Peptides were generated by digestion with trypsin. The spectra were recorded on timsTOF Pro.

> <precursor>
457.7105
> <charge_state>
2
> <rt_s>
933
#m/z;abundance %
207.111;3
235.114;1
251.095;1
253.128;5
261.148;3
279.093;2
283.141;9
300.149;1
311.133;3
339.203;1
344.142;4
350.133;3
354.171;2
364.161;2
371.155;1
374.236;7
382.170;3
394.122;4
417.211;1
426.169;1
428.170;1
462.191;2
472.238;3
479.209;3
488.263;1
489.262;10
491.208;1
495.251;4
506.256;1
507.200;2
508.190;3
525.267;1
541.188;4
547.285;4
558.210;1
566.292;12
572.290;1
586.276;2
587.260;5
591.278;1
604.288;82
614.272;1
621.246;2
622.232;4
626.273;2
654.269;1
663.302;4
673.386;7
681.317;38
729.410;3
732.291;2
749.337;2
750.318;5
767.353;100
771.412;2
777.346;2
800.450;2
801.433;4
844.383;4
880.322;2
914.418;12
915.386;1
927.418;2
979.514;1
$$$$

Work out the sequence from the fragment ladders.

The precursor is at m/z 457.7105, its charge is 2+, and its neutral mass is 913.406 Da.

Starting from water plus a proton (19.018), the y series reads from the C-terminus:
y? 374.236: +355.218 = a gap, not read here
y? 489.262: +115.026 = D
y? 604.288: +115.026 = D
y? 767.353: +163.065 = Y
Subtract the last y ion from the whole peptide (MH+): 147.06 = F

b series read N-terminus first; origin at a proton (1.007):
b2 311.133: +310.126 = a gap that may be F + Y (this step gives no order)
b4 541.188: +230.055 = possibly D + D
b5 654.269: +113.081 = L/I
What remains between the final b ion and the whole peptide (MH+, less water)? 242.13 = a gap that may be E + L/I, or K + N (this step gives no order)

Reading, N- to C-terminus: FYDDL[242.13] (unresolved stretches are given as masses). Leu and Ile weigh the same, so both are written L.

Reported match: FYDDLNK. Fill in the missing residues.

Gap 242.13 -> NK (242.138)
Calculated mass 913.418 Da; observed 913.406 Da.

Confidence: 99%
Peak labels:
y6	767.353
y5	604.288
p	914.418
y4	489.262
a2	283.141
y3	374.236
y6-NH3	750.318
y5-NH3	587.260
int(YDD)	394.122
b4	541.188
int(DDL)	344.142
b2	311.133
y4-NH3	472.238
y5-H2O	586.276
int(YD)	279.093
y6-H2O	749.337
int(YDDL)	507.200
a5	626.273
b5	654.269